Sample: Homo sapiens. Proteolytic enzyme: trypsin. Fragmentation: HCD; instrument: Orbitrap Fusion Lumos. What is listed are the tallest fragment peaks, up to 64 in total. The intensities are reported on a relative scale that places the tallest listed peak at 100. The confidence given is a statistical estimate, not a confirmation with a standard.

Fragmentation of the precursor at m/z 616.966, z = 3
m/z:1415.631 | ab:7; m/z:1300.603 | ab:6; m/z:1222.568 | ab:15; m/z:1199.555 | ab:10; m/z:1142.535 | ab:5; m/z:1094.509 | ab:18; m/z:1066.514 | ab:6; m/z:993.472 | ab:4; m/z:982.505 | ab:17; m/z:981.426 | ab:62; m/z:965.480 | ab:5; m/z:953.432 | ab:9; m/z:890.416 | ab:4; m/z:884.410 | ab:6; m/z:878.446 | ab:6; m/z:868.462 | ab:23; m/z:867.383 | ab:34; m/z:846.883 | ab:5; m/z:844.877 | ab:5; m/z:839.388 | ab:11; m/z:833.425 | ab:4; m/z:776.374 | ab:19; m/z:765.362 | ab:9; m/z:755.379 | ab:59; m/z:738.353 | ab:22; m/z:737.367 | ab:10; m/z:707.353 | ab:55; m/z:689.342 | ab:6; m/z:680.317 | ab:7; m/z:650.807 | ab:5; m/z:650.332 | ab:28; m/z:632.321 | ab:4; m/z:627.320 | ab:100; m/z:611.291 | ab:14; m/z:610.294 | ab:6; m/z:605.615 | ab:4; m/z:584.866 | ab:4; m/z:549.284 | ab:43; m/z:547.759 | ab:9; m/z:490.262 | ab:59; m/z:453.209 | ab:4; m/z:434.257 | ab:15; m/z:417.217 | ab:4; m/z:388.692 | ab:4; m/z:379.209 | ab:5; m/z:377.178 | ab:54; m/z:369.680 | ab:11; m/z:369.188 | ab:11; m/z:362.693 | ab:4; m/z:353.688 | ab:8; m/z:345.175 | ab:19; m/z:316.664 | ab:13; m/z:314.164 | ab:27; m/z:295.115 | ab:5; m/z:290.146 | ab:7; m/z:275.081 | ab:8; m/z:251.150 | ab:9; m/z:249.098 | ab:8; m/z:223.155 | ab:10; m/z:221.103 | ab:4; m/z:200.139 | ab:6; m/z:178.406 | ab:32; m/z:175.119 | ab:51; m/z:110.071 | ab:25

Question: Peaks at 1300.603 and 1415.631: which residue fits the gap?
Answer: Here the gap is 115.028, a match for aspartate (D) with its residue mass of 115.027.

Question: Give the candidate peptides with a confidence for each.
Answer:
  (tmtpro)-EDTGC(cam)NLQHISDR (confidence 99%)

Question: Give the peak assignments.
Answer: 175.119 y1; 290.146 y2; 377.178 y3; 490.262 y4; 627.320 y5; 314.164 y5++; 755.379 y6; 868.462 y7; 982.505 y8; 1142.535 y9; 1199.555 y10; 1300.603 y11; 650.807 y11++; 1415.631 y12; 434.257 b1; 549.284 b2; 650.332 b3; 707.353 b4; 867.383 b5; 981.426 b6; 1094.509 b7; 1222.568 b8; 680.317 b9++; 610.294 y5-NH3; 737.367 y6-H2O; 738.353 y6-NH3; 369.188 y6-H2O++; 369.680 y6-NH3++; 965.480 y8-NH3; 632.321 b3-H2O; 689.342 b4-H2O; 839.388 a5; 953.432 a6; 1066.514 a7; 611.291 p-NH3+++; 223.155 int. HI-CO; 251.150 int. HI; 275.081 int. C(cam)N; 379.209 int. LQH; 453.209 int. HISD; 110.071 H immonium

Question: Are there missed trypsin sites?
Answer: Missed cleavages: none.

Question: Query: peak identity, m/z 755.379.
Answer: Assignment for m/z 755.379: y6, i.e. the last 6 residues (QHISDR), charge 1+.